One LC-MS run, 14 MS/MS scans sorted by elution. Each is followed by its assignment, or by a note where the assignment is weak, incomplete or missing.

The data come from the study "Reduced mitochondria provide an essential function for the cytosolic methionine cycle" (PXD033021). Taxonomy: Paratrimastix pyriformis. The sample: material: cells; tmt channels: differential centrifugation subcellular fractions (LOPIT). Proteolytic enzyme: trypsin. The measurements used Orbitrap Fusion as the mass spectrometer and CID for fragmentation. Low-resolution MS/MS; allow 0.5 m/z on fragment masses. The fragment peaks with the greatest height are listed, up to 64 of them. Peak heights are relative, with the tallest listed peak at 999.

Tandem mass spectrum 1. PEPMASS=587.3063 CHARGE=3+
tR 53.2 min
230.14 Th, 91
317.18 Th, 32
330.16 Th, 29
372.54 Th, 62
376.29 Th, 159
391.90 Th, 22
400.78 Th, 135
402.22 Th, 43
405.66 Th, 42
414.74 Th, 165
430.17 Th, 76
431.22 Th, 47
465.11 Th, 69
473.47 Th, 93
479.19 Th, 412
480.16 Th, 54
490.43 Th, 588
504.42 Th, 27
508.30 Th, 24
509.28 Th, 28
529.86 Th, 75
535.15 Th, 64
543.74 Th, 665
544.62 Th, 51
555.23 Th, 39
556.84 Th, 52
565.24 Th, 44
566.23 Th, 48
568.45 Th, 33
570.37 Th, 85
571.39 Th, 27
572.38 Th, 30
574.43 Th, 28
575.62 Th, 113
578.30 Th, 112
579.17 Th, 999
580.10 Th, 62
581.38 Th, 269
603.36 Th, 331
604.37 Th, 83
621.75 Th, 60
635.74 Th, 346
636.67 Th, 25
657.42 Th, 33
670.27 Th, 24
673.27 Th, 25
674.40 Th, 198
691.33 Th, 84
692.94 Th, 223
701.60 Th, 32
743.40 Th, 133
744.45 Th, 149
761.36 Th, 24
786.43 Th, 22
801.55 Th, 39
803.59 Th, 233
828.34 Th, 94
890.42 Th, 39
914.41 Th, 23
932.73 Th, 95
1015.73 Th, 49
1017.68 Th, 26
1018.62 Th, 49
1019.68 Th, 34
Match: (+229.16)-QMN(+0.98)SHEEALNK(+229.16)
Probability correct: 0.65
Also possible: (+229.16)-Q(+0.98)MNSHEEALNK(+229.16) (confidence 0.35)
Localization is not certain.
Protein: V-type proton ATPase subunit a (PAPYR_10425, A0ABQ8U8U1)
Location: 113-123
Annotation, taking the likeliest candidate: 330.16: a1, 376.29: y1, 402.22: y5 2+, 414.74: b5 2+, 479.19: b6 2+, 490.43: y2, 543.74: b7 2+, 579.17: y8 2+ or b8 2+, 581.38: parent-H2O 3+, 603.36: y3, 635.74: b9 2+, 657.42: y4-NH3, 674.40: y4, 691.33: b4, 692.94: b10 2+ or y10-H2O 2+, 803.59: y5, 828.34: b5, 932.73: y6

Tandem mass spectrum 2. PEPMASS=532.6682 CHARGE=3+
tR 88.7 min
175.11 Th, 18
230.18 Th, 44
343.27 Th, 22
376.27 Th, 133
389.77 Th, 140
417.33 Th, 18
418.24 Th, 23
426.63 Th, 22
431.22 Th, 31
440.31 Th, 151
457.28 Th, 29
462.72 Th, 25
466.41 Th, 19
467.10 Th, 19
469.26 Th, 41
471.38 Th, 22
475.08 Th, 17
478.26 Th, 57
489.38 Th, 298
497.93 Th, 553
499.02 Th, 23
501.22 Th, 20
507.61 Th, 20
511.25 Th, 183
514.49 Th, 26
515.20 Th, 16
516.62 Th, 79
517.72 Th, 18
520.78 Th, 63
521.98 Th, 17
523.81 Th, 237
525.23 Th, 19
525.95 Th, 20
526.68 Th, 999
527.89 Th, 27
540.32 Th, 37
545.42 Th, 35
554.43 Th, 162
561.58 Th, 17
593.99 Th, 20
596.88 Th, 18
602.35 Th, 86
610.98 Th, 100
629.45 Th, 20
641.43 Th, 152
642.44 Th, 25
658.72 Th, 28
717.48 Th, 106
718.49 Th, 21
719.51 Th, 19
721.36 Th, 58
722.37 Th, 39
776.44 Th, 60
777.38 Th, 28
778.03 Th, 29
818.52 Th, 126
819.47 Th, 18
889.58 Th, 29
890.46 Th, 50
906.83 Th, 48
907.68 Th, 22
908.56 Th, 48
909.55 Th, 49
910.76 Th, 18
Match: (+229.16)-GVAALHTDILK(+229.16)
Probability correct: 0.99
Also possible: none close
Modified residues: a TMT 6/10/11-plex tag on the N-terminus and a TMT 6/10/11-plex tag on K11
Mass error: +1.0 ppm
Protein: Alpha-1,4 glucan phosphorylase (PAPYR_3115, A0ABQ8UUU0)
Location: 507-517
Annotation: 376.27: y1, 389.77: b6 2+, 440.31: b7 2+, 457.28: b3, 471.38: y2-H2O, 478.26: y6 2+, 489.38: y2, 497.93: b8 2+, 526.68: parent-H2O 3+, 554.43: b9 2+, 602.35: y3, 610.98: b10 2+, 641.43: b5, 642.44: b5 M+1, 717.48: y4, 718.49: y4 M+1, 818.52: y5, 819.47: y5 M+1

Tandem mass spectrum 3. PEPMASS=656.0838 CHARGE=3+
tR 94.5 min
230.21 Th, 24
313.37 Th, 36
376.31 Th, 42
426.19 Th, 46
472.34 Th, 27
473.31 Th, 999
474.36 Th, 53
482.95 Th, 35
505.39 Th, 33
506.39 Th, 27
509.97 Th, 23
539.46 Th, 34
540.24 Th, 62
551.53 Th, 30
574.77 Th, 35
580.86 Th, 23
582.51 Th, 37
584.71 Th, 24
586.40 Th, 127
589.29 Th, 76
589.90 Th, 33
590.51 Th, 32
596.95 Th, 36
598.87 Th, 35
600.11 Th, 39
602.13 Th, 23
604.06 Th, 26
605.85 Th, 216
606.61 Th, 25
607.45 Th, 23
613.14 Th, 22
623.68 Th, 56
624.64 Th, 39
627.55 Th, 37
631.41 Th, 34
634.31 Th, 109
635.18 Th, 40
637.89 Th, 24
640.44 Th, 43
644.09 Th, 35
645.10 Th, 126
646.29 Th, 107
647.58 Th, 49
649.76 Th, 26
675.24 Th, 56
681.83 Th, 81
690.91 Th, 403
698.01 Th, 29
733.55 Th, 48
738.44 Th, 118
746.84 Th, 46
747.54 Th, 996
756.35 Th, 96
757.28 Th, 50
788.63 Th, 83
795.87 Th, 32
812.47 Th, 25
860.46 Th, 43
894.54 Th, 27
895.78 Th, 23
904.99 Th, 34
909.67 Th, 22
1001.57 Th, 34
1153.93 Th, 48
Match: IIEK(+229.16)PEATVVALPK(+229.16)
Probability correct: 0.55
Also possible: none close
Annotation: 376.31: y1, 473.31: y2, 474.36: y2 M+1, 586.40: y3, 605.85: b9 2+, 627.55: y10 2+, 640.44: y4-NH3, 681.83: b11-H2O 2+, 690.91: b11 2+, 738.44: y5-H2O or b12-H2O 2+, 747.54: b12 2+, 756.35: y5, 757.28: y5 M+1

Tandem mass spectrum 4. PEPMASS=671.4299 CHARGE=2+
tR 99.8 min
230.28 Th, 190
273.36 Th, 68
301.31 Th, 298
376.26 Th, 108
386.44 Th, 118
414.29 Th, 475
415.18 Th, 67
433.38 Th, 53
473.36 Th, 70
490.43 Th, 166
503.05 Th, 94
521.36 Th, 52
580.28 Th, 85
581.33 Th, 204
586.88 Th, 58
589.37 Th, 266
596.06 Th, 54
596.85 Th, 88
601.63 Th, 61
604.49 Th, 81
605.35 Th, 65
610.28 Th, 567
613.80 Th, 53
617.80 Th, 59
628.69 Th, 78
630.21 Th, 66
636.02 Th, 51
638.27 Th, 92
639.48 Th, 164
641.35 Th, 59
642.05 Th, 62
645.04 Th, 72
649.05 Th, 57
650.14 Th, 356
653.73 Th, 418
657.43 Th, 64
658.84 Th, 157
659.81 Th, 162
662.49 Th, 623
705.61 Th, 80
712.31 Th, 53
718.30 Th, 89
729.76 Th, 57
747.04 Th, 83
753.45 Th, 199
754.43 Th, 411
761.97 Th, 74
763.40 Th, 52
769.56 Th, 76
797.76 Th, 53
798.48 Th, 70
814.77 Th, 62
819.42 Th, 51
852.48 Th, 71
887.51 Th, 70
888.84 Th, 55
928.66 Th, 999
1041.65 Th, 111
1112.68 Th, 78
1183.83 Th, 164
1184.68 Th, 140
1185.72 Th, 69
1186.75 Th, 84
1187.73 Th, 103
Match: (+229.16)-ALPLEVGGK(+229.16)
Probability correct: 0.99
Also possible: none close
Modified residues: a TMT 6/10/11-plex tag on the N-terminus and a TMT 6/10/11-plex tag on K9
Mass error: +1.4 ppm
Protein: Dipeptidyl aminopeptidase B (PAPYR_5203, A0ABQ8UI67)
Location: 462-470
Annotation: 273.36: a1, 301.31: b1, 376.26: y1, 386.44: a2, 414.29: b2, 415.18: b2 M+1, 433.38: y2, 473.36: y3-NH3, 490.43: y3, 521.36: y8 2+, 589.37: y4, 662.49: parent-H2O 2+, 718.30: y5, 753.45: b5, 852.48: b6, 928.66: y7, 1041.65: y8

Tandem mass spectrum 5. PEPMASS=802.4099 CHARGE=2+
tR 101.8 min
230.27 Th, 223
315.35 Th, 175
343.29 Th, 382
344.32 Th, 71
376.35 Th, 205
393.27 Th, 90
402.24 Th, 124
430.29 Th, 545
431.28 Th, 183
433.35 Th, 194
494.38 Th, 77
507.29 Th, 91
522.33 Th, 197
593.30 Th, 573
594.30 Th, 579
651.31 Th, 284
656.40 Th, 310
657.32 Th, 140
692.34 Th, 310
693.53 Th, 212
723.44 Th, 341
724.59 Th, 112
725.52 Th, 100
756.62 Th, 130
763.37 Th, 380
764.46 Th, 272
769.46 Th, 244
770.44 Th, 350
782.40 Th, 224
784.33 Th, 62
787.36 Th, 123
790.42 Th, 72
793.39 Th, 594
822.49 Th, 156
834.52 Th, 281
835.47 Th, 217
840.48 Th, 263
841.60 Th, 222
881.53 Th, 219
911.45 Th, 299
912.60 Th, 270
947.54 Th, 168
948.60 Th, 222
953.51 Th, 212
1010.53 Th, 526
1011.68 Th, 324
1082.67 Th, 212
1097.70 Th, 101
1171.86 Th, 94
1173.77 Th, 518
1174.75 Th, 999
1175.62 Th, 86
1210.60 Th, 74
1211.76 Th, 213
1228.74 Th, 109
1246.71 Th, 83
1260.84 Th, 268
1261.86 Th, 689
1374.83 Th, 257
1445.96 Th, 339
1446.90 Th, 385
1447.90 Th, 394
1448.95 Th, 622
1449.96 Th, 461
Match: (+229.16)-YEEMVQ(+0.98)SMK(+229.16)
Probability correct: 0.99
Also possible: none close
Modified residues: a TMT 6/10/11-plex tag on the N-terminus, deamidation on Q6 and a TMT 6/10/11-plex tag on K9
Mass error: +0.8 ppm
Protein: 14-3-3 protein epsilon (PAPYR_2795, A0ABQ8UP39)
Location: 22-30
Annotation: 376.35: y1, 393.27: b1, 494.38: a2, 507.29: y2, 522.33: b2, 594.30: y3, 651.31: b3, 723.44: y4, 724.59: y4 M+1, 782.40: b4, 793.39: parent-H2O 2+, 822.49: y5, 881.53: b5, 953.51: y6, 1010.53: b6, 1011.68: b6 M+1, 1082.67: y7, 1097.70: b7, 1210.60: b8-H2O, 1211.76: y8, 1228.74: b8

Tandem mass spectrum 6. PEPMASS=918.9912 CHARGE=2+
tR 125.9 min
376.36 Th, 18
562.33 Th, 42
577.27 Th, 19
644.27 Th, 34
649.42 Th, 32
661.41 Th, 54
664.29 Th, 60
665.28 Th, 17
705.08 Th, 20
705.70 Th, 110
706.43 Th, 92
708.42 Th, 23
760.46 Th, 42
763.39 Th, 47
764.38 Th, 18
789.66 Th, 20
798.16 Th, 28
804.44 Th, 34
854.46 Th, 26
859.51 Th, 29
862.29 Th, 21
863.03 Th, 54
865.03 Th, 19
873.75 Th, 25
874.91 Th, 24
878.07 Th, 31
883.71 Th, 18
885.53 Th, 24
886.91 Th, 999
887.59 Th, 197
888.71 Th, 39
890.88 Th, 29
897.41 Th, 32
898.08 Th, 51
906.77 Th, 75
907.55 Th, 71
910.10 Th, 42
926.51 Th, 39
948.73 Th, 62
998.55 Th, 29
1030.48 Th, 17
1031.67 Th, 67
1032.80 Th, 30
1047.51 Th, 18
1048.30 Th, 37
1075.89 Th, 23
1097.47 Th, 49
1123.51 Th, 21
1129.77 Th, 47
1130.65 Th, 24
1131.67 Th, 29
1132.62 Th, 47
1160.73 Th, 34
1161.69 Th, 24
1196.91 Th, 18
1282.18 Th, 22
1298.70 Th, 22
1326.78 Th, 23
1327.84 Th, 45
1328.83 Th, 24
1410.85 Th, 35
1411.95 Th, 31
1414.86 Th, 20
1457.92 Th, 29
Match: no reliable match

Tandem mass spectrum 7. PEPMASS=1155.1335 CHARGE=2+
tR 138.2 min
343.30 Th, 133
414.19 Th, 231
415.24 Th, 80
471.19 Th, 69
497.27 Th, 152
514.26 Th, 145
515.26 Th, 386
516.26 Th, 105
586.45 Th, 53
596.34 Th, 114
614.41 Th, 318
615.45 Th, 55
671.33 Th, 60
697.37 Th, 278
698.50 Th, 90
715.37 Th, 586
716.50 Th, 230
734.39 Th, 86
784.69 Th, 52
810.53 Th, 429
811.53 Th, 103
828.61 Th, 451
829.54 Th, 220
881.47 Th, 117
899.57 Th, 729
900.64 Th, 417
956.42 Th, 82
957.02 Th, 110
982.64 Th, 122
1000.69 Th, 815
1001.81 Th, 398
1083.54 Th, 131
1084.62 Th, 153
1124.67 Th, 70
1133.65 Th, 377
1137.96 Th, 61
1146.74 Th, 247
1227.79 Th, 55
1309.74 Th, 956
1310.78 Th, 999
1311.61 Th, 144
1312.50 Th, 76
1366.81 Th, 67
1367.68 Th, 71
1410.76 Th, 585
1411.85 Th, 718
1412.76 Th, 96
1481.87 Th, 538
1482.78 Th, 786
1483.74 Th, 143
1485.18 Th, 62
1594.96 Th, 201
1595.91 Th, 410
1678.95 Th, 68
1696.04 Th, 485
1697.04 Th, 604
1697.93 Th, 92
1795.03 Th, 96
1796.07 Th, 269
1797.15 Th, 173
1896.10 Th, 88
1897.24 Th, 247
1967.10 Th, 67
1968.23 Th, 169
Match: (+229.16)-LATVTLATPETTFGYPEIR
Probability correct: 0.99
Also possible: none close
Modified residues: a TMT 6/10/11-plex tag on the N-terminus
Mass error: +0.3 ppm
Protein: Narbonolide/10-deoxymethynolide synthase PikA1 (PAPYR_8948, A0ABQ8U9J5)
Location: 6271-6289
Annotation: 343.30: b1, 414.19: b2, 415.24: b2 M+1, 497.27: b3-H2O or y4-NH3, 514.26: y4, 515.26: b3, 516.26: b3 M+1, 586.45: a4, 596.34: b4-H2O, 614.41: b4, 615.45: b4 M+1, 715.37: b5, 716.50: b5 M+1, 734.39: y6, 810.53: b6-H2O, 811.53: b6-H2O M+1, 828.61: b6, 829.54: b6 M+1, 881.47: y7, 899.57: b7, 900.64: b7 M+1, 982.64: y8 or b8-H2O, 1000.69: b8, 1001.81: b8 M+1, 1083.54: y9, 1309.74: y11, 1410.76: y12, 1481.87: y13, 1594.96: y14, 1678.95: y15-NH3, 1696.04: y15, 1697.04: y15 M+1, 1795.03: y16, 1796.07: b15, 1797.15: b15 M+1, 1896.10: y17, 1967.10: y18

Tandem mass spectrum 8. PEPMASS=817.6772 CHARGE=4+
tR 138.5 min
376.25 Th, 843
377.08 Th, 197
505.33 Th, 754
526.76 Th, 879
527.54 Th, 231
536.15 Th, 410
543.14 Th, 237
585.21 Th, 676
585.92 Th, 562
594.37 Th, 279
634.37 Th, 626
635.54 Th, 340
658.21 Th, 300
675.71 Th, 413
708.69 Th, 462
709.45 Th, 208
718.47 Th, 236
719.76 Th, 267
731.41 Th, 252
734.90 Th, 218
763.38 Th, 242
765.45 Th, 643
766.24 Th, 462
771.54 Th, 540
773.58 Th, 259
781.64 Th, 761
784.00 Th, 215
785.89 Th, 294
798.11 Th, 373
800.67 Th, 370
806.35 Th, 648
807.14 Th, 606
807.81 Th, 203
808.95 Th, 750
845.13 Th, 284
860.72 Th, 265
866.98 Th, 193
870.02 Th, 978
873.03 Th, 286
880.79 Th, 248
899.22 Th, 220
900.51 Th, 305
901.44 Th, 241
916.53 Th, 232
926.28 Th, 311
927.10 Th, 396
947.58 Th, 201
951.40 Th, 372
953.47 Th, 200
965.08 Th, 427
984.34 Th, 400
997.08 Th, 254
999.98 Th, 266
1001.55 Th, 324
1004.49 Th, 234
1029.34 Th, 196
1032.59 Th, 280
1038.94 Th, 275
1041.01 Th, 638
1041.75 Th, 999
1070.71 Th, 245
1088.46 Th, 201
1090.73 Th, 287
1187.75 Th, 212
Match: (+229.16)-ATGAQIQ(+0.98)TSVNDITPSALGTC(+57.02)GLFEEK(+229.16)
Probability correct: 0.90
Also possible: none close
Modified residues: a TMT 6/10/11-plex tag on the N-terminus, deamidation on Q7, carbamidomethylation on C21 and a TMT 6/10/11-plex tag on K27
Mass error: +1.6 ppm
Protein: T-complex protein 1 subunit eta (PAPYR_10108, A0ABQ8U6R9)
Location: 303-329
Annotation: 376.25: y1, 377.08: y1 M+1, 505.33: y2, 634.37: y3, 635.54: y3 M+1, 658.21: b5, 763.38: y4-H2O, 765.45: b13 2+, 771.54: b6, 781.64: y4, 870.02: y14 2+, 899.22: b16-H2O 2+, 900.51: b7, 951.40: y6, 984.34: y16 2+, 999.98: b18 2+, 1001.55: b8, 1041.01: y17 2+, 1088.46: b9, 1090.73: y18 2+, 1187.75: b10 or b22 2+

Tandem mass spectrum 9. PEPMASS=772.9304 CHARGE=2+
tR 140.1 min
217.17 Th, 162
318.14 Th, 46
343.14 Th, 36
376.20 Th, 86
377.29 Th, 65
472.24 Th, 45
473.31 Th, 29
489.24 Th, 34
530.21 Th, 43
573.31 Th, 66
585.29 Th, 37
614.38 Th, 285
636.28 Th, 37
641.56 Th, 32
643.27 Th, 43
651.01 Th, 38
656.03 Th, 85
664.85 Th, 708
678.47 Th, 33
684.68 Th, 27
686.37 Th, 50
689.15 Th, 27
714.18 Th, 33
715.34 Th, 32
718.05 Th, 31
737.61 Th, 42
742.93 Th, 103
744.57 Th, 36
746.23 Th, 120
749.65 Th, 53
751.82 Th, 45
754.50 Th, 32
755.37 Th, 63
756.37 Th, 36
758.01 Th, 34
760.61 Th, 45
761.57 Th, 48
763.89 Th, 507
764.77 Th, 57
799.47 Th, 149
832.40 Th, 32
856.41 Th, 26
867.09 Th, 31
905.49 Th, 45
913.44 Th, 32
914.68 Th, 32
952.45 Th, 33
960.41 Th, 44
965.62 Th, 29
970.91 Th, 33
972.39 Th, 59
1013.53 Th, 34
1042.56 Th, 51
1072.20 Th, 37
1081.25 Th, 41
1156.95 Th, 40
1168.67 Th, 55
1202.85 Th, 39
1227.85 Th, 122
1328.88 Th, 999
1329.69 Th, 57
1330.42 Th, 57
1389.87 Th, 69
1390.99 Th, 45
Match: (+229.16)-FPVLINENATPT
Probability correct: 0.99
Also possible: none close
Modified residues: a TMT 6/10/11-plex tag on the N-terminus
Mass error: +0.9 ppm
Protein: U3 small nucleolar RNA-associated protein 15 (PAPYR_1865, A0ABQ8UVH2)
Location: 65-76
Annotation: 217.17: y2, 318.14: y3, 573.31: b3, 614.38: y6-H2O, 686.37: b4, 746.23: y7, 763.89: parent-H2O 2+, 799.47: b5, 913.44: b6, 972.39: y9, 1042.56: b7, 1168.67: y11, 1227.85: b9, 1328.88: b10, 1329.69: b10 M+1

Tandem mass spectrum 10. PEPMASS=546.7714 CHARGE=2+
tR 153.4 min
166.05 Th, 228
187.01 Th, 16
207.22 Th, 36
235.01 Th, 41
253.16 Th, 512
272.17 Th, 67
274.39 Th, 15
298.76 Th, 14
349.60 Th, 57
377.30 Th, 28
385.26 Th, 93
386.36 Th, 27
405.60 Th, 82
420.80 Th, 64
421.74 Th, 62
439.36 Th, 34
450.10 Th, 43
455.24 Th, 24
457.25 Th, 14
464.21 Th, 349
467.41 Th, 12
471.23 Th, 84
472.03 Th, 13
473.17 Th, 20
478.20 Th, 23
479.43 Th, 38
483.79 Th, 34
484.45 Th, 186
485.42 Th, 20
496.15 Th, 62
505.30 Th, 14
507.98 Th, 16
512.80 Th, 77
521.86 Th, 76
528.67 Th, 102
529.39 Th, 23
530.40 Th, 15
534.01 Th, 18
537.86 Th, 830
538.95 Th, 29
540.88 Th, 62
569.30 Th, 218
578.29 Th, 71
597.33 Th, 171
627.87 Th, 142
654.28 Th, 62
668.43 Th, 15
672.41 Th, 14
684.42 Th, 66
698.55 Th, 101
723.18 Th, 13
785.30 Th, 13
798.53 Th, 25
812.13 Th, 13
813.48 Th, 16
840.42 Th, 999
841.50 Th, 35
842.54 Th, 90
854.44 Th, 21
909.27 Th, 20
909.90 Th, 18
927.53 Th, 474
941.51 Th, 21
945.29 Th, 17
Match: (+229.16)-FGYGWSF
Probability correct: 0.98
Also possible: none close
Modified residues: a TMT 6/10/11-plex tag on the N-terminus
Mass error: +0.3 ppm
Protein: Glutamine synthetase (PAPYR_6825, A0ABQ8UJ02)
Location: 94-100
Annotation: 166.05: y1, 235.01: y2-H2O, 253.16: y2, 377.30: b1, 478.20: y4-H2O, 496.15: y4, 537.86: parent-H2O 2+, 569.30: a3, 597.33: b3, 654.28: b4, 840.42: b5, 841.50: b5 M+1, 927.53: b6

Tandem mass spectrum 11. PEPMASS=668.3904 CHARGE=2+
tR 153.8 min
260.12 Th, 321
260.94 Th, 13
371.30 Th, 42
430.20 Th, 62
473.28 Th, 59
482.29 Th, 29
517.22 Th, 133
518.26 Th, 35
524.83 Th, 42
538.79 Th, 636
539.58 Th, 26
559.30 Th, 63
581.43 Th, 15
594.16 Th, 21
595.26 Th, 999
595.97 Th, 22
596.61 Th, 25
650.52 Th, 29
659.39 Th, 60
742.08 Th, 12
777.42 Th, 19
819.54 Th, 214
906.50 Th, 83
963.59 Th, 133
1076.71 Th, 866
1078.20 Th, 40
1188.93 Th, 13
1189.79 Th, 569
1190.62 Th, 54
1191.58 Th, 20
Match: (+229.16)-TVELFSGIIQ
Probability correct: 0.99
Also possible: none close
Modified residues: a TMT 6/10/11-plex tag on the N-terminus
Mass error: +1.0 ppm
Protein: Phosphoglycerate kinase (PGK, A0SNX2)
Location: 303-312
Annotation: 260.12: y2, 517.22: y5, 518.26: y5 M+1, 559.30: b3, 659.39: parent-H2O 2+, 777.42: y7, 819.54: b5, 906.50: y8 or b6, 963.59: b7, 1076.71: b8, 1189.79: b9, 1190.62: b9 M+1

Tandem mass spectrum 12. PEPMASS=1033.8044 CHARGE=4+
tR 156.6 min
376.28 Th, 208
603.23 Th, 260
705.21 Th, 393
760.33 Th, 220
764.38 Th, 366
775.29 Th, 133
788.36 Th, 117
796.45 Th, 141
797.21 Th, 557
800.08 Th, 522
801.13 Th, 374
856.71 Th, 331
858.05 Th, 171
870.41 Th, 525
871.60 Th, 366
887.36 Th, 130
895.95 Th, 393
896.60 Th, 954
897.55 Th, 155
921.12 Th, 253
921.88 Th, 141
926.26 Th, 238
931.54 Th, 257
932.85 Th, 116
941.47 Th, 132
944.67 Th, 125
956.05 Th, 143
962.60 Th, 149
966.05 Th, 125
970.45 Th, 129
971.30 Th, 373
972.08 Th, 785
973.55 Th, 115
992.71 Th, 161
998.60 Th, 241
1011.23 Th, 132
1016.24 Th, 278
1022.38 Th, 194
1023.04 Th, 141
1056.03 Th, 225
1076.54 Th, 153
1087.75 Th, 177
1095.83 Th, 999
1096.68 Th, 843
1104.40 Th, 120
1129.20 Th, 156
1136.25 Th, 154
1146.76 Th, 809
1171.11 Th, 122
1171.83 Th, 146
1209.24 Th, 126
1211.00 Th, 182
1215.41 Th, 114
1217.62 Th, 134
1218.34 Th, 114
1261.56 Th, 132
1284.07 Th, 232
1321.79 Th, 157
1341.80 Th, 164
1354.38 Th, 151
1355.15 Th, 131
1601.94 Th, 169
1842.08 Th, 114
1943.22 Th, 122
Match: (+229.16)-SLAGSDPTALAQWALETPAC(+57.02)APTPSPSPSVAPAVVQK(+229.16) with an M+1 precursor
Probability correct: 0.90
Also possible: none close
Modified residues: a TMT 6/10/11-plex tag on the N-terminus, carbamidomethylation on C20 and a TMT 6/10/11-plex tag on K37
Protein: GH3 auxin-responsive promoter-binding protein (PAPYR_4907, A0ABQ8UL01)
Location: 1048-1084
Annotation: 376.28: y1, 603.23: y3, 705.21: y12 2+, 760.33: b6, 764.38: b13 2+, 797.21: y14 2+, 800.08: b14 2+, 870.41: y6, 871.60: y6 M+1, 895.95: y16 2+, 921.12: b16 2+, 931.54: y17 2+, 941.47: y7, 1056.03: b19 2+, 1095.83: y20 2+, 1171.11: b21 2+, 1341.80: b12

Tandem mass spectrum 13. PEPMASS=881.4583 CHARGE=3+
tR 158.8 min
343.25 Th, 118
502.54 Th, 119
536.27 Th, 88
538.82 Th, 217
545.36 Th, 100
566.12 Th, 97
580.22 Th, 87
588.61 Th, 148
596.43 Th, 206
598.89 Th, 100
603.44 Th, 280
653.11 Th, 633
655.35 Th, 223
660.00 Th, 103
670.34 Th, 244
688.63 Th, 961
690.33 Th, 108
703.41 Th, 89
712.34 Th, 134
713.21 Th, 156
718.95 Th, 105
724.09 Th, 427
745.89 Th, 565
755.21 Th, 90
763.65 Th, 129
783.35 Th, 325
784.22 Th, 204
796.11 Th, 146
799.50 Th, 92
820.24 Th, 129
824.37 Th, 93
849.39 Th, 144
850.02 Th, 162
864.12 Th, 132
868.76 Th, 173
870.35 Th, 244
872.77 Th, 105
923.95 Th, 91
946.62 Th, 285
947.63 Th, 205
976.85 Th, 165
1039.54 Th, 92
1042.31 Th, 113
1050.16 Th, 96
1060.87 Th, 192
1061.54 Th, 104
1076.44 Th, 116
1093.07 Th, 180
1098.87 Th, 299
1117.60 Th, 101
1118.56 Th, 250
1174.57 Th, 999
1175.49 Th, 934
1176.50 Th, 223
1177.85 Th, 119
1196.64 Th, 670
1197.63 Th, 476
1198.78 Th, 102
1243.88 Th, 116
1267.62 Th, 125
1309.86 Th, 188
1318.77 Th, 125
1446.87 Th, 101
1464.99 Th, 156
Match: (+229.16)-TPELPPLVEVAAPDEAAFN(+0.98)EFR
Probability correct: 0.65
Also possible: none close
Annotation: 566.12: y4, 598.89: y10 2+, 653.11: b10 2+, 670.34: b4, 688.63: b11 2+, 713.21: y5, 724.09: b12 2+, 763.65: b13-H2O 2+, 1039.54: b18 2+, 1076.44: b8, 1196.64: y10, 1197.63: y10 M+1, 1267.62: y11, 1446.87: b12

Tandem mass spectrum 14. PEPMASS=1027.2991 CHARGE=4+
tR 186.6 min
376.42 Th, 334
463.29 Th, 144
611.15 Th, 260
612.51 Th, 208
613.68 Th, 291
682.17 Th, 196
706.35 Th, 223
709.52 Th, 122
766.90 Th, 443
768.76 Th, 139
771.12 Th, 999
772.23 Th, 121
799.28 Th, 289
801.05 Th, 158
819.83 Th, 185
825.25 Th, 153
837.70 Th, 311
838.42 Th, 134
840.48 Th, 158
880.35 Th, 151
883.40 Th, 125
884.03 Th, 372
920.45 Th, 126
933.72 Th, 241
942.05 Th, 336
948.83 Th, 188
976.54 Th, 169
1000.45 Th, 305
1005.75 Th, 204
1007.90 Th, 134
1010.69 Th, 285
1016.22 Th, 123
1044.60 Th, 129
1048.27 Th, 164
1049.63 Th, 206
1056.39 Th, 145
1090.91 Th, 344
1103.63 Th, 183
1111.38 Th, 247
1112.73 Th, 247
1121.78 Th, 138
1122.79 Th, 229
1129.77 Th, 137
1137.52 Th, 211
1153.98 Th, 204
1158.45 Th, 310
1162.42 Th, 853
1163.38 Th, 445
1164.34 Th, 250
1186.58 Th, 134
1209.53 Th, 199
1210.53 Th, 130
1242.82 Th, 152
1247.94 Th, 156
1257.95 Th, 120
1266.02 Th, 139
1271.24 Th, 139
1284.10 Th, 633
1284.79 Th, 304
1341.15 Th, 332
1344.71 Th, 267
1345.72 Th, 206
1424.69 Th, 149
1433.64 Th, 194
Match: (+229.16)-SPLDELSGTIGQIGSVVNTPFVQQYGQQ(+0.98)LINESK(+229.16)
Probability correct: 0.20
Also possible: (+229.16)-SPLDELSGTIGQIGSVVNTPFVQ(+0.98)QYGQQLINESK(+229.16) (confidence 0.20); (+229.16)-SPLDELSGTIGQIGSVVNTPFVQQYGQ(+0.98)QLINESK(+229.16) (confidence 0.15); (+229.16)-SPLDELSGTIGQIGSVVNTPFVQQ(+0.98)YGQQLINESK(+229.16) (confidence 0.15)
Localization is not certain.
Annotation, taking the likeliest candidate: 376.42: y1, 463.29: y2, 706.35: y4, 942.05: b17 2+, 1049.63: b19 2+, 1111.38: b9-H2O, 1112.73: y17 2+, 1162.42: y18 2+ or b21-H2O 2+, 1284.10: y21 2+, 1284.79: b23 2+